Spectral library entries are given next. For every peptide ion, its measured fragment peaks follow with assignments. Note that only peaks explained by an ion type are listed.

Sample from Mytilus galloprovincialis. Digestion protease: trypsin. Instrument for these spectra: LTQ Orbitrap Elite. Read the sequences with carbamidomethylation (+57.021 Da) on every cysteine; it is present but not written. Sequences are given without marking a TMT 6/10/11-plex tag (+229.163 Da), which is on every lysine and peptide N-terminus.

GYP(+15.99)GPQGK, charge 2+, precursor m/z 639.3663
136.08 5 Imm-Y
230.17 92 cleaved tag
259.20 8 a_1
287.19 33 b_1
376.28 23 y_1
396.19 6 internal-P(+15.99)GPQ
422.26 47 a_2
433.30 26 y_2
450.25 31 b_2
561.35 6 y_3
620.32 14 b_4
658.41 26 y_4
715.43 20 y_5
828.48 100 y_6
902.46 9 b_7
991.54 11 y_7
Probability correct: 90%